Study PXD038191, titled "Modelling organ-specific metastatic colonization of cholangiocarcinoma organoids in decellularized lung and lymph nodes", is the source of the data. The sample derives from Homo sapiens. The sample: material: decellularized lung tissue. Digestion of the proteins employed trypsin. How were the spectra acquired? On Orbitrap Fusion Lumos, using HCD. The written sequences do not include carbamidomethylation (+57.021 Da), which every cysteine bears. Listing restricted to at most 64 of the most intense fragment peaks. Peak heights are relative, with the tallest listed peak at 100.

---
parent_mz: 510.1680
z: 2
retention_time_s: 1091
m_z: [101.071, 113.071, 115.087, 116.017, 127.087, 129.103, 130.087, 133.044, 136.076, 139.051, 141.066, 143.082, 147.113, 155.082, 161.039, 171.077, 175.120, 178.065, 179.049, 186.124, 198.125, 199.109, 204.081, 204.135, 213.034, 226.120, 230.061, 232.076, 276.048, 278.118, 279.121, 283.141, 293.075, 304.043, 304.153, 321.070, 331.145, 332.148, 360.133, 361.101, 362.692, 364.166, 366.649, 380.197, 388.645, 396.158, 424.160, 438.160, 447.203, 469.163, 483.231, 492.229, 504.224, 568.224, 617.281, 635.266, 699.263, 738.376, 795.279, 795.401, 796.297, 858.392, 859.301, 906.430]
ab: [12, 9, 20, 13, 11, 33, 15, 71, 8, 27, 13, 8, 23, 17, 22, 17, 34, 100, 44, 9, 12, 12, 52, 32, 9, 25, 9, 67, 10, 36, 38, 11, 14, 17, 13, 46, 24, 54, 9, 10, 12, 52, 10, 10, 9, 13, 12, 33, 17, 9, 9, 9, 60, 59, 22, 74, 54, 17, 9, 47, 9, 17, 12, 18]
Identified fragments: 147.113 [y_1]; 204.135 [y_2]; 364.166 [y_3]; 568.224 [y_5]; 699.263 [y_6]; 859.301 [y_7]; 321.070 [b_2]; 129.103 [y_1-H2O]; 130.087 [y_1-NH3]; 186.124 [y_2-H2O]; 447.203 [y_4-CH4SO]; 504.224 [y_5-CH4SO]; 635.266 [y_6-CH4SO]; 133.044 [a_1]; 293.075 [a_2]
Sequences that fit:
  CCMGM(ox)CGK - very high, 98%
Formula: C35H62N12O13S5; Monoisotopic mass: 1018.3163 Da; Mass error: +5.1 ppm; Protein match: Antileukoproteinase (SLPI, P03973); Species: Homo sapiens